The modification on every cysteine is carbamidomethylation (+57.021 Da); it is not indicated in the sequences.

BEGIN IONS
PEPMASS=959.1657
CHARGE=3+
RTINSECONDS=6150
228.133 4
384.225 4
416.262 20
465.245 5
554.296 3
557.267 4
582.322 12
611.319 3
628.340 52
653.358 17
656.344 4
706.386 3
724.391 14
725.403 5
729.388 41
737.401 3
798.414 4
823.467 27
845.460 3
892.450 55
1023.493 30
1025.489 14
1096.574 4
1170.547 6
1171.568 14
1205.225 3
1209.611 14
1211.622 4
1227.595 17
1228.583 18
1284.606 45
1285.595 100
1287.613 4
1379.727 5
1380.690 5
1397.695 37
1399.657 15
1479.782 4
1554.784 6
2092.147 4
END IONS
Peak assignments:
y3 +QLR: 416.262
y5 +PD: 628.340
y6 +T: 729.388
y7 +Y: 892.450
y8 +M: 1023.493
y9 +F: 1170.547
y10 +G: 1227.595
y11 +G: 1284.606
y12 +I: 1397.695
b7: 582.322
b8 +A: 653.358
b9 +A: 724.391
b10 +V: 823.467
b15: 1209.611
b17 +LG: 1379.727
y5-NH3: 611.319
b9-H2O: 706.386
internal-GGL: 228.133
Top hit: VSGGPLAAAVSNAGGLGVIGGFMYTPDQLR 0.99
Modified residues: none
Calculated mass: 2874.4698 Da
Error: +1.9 ppm
Bond coverage: 15 of 29
Source protein: 2-nitropropane dioxygenase (SMACR_03971, A0A8S8ZZX3)
Position in protein: 34-63
Measured neutral mass: 2874.475 Da

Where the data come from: The sample originates from Sordaria macrospora. The sample: strain: R19027 (wild type); genotype: wild type; genome: PRJNA391581; material: mycelium; time: 7 days; medium: BMM liquid medium; method: trypsin digestion, pH 8. Proteolysis: trypsin.